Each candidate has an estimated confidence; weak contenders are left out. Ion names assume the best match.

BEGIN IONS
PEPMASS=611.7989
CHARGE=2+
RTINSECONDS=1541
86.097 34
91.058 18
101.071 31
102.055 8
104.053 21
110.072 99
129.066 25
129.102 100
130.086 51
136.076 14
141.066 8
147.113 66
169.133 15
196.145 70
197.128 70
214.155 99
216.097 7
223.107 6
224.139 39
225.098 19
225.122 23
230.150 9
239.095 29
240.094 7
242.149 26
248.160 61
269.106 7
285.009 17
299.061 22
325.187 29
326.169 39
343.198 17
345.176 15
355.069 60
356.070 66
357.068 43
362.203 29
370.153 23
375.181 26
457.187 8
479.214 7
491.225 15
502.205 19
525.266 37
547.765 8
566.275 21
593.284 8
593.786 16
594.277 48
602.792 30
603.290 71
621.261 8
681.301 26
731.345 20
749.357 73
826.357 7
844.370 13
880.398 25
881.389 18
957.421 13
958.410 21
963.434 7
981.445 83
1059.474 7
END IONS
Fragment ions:
147.11: y1 +K
248.16: y2 +T
362.20: y3 +N
525.27: y4 +Y
749.36: y6 +HS
375.18: y6 2+
880.40: y7 +M
981.45: y8 +T
491.23: y8 2+
547.77: y9 2+ +L
242.15: b2 +QL
343.20: b3 +T
129.10: y1-H2O
130.09: y1-NH3
230.15: y2-H2O
345.18: y3-NH3
731.35: y6-H2O
963.43: y8-H2O
224.14: b2-H2O
225.12: b2-NH3
325.19: b3-H2O
326.17: b3-NH3
593.28: b5-H2O
681.30: b6-NH3
844.37: b7-NH3
957.42: b8-H2O
958.41: b8-NH3
479.21: b8-H2O 2+
101.07: a1
214.16: a2
602.79: prec-H2O 2+
216.10: internal-NT
225.10: internal-HS
269.11: internal-MH
370.15: internal-TMH
457.19: internal-TMHS
502.21: internal-HSYN
86.10: immonium L/I
104.05: immonium M
110.07: immonium H
136.08: immonium Y
Peptide: QLTMHSYNTK
Reliability: high
Competing matches: none found
Modified residues: none; Monoisotopic mass: 1221.5812 Da; Precursor mass error: +1.7 ppm; Share of listed intensity explained: 66%; Measured neutral mass: 1221.583 Da; Residues whose order the peaks leave open: H5-S6

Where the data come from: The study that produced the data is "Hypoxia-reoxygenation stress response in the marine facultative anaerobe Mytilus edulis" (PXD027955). In terms of species, the sample is from Mytilus edulis. Experimental condition: material: digestive gland mitochondria; extract: phosphoprotein enrichment; treatment: normoxic control. Digestion of the proteins employed trypsin. Source instrument: Q Exactive.